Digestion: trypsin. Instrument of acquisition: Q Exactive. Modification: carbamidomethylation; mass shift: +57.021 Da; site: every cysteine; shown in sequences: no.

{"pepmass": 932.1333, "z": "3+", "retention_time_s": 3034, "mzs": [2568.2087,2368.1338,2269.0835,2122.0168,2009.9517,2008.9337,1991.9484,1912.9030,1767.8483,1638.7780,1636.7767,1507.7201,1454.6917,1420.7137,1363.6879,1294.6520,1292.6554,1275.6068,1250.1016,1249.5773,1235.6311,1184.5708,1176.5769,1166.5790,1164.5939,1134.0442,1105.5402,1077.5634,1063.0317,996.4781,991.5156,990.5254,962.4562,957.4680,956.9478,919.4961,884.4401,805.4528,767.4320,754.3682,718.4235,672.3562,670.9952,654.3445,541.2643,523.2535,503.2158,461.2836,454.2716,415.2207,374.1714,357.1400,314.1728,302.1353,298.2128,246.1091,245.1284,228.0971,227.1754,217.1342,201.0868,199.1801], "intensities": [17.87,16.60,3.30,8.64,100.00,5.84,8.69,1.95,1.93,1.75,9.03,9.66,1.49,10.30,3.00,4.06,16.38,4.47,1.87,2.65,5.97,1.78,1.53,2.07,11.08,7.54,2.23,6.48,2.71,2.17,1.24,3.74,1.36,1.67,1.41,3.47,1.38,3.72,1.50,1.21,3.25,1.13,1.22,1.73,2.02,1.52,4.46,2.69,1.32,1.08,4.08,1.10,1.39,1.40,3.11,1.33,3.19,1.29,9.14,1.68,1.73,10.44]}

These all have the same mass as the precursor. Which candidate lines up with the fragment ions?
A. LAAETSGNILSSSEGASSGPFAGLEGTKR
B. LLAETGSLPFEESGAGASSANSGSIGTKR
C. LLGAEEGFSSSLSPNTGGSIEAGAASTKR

B
b and y ion matches: 1 for A, 24 for B and 3 for C.

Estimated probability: 99%
Ion assignments:
199.18 → a2
201.09 → int. AE
217.13 → int. PF-CO
227.18 → b2
228.10 → int. TGS-H2O
245.13 → int. PF
246.11 → int. TGS
298.21 → b3
302.14 → int. AET
314.17 → int. LAE
374.17 → int. PFE
415.22 → int. LAET
461.28 → y4
503.22 → int. PFEE
654.34 → b7-H2O
672.36 → b7
718.42 → y7
754.37 → y17++
767.43 → b8-H2O
805.45 → y8
919.50 → y9
956.95 → y20++
990.53 → y10
996.48 → y21-H2O++
1077.56 → y11
1105.54 → y23++
1134.04 → y24++
1164.59 → y12
1184.57 → y25++
1235.63 → y13
1292.66 → y14
1363.69 → y15
1420.71 → y16
1636.78 → y18
1912.90 → y20
1991.95 → y21-H2O
2009.95 → y21
2368.13 → y25
2568.21 → y27